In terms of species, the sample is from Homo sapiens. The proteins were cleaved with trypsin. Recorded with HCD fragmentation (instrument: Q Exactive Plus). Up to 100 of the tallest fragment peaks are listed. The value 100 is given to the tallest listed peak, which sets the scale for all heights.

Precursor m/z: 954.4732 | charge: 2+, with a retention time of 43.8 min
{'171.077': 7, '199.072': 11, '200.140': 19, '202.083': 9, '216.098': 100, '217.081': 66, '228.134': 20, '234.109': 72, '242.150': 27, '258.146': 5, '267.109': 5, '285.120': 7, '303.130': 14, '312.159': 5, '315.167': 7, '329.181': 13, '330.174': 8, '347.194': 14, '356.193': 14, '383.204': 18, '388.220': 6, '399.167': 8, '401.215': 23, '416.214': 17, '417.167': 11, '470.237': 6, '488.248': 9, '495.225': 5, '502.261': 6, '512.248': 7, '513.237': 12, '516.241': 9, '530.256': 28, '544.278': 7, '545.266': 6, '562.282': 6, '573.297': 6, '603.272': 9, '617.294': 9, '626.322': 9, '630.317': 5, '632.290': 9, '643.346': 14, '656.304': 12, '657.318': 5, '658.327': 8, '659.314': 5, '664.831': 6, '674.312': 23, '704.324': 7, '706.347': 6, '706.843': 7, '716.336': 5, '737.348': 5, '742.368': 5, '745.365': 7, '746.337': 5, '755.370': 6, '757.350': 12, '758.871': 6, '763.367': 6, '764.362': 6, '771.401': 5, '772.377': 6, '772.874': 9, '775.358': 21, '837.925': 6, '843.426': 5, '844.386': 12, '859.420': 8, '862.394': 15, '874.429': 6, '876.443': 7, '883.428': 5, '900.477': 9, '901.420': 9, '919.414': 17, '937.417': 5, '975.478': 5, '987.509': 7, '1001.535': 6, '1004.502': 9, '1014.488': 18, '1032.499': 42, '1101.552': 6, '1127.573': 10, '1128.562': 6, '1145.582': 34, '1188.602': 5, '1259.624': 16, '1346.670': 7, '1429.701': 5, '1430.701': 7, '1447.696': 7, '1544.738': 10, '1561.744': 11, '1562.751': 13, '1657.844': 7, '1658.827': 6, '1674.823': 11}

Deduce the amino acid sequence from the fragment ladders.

The precursor has m/z 954.4732 and charge 2+, which gives a neutral mass of 1906.932 Da.

Start at 19.018 (water plus a proton) and follow the y series from the C-terminus:
y2 234.109: +215.091 = possibly N + T, or Q + S (order not shown)
y3 347.194: +113.085 = L/I
y5 562.282: +215.088 = possibly N + T, or Q + S (order not shown)
y7 763.367: +201.085 = possibly N + S (order not shown)
y8 876.443: +113.076 = L/I
The gap from the last y ion to the whole peptide (MH+) is 1031.50, which corresponds to a gap, left open

The b ladder begins at 1.007 (a proton) and is read from the N-terminus:
b(n) 401.215: +400.208 = a gap, left open
b(n) 488.248: +87.033 = S
b(n) 603.272: +115.024 = D
b(n) 674.312: +71.040 = A
b(n) 775.358: +101.046 = T
b(n) 862.394: +87.036 = S
b(n) 919.414: +57.020 = G
b(n) 1032.499: +113.085 = L/I
b(n) 1145.582: +113.083 = L/I
b(n) 1259.624: +114.042 = N
b(n) 1346.670: +87.046 = S
b(n) 1561.744: +215.074 = possibly N + T, or Q + S (order not shown)
b(n) 1674.823: +113.079 = L/I
End of the b ladder to MH+ - H2O: 215.11 = possibly N + T, or Q + S (order not shown)

From these steps alone: [gap 400.208]SDATSGLLNS[gap 215.074]L[gap 215.091]. Mass does not tell L from I, so L stands for either.

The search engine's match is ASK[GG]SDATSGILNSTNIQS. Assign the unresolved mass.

400.208 Da is ASK[GG], whose residues add up to 400.207.
215.074 Da is TN, whose residues add up to 215.091.
215.091 Da is QS, whose residues add up to 215.091.
Peptide mass: 1906.923 Da (calculated).

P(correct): 99%
Peak assignments: y2-H2O (216.098), y2 (234.109), y2-NH3 (217.081), b10 (1032.499), b11 (1145.582), int IQ (242.150), b6 (674.312), b3 (401.215), b7 (775.358), int LN (228.134), int LN-CO (200.140), b10-H2O (1014.488), b3-H2O (383.204), b9 (919.414), int LNST (416.214), b12 (1259.624), b8 (862.394), int NST (303.130), y3 (347.194), int NIQ (356.193), b15 13C (1562.751), y3-H2O (329.181), b6-H2O (656.304), b7-H2O (757.350), b8-H2O (844.386), b15 (1561.744), b16 (1674.823), b11-H2O (1127.573), b15-NH3 (1544.738), b15-NH3++ (772.874), b5 (603.272), b4 (488.248), a10 (1004.502), int K[GG]SDA (516.241), int NS (202.083), y6-NH3 (632.290), y8-NH3 (859.420), b14 (1447.696), y8 (876.443), b13 (1346.670), y5-H2O (544.278), int NST-H2O (285.120), int LNS (315.167), b14-NH3 (1430.701), b11++ (573.297), y5-NH3 (545.266), y7 (763.367), b13-H2O++ (664.831), b16++ (837.925), b4-H2O (470.237), y5 (562.282), b15-H2O++ (772.377), b11-NH3 (1128.562), y7-NH3 (746.337), b12++ (630.317), b14-H2O (1429.701), int SGI (258.146)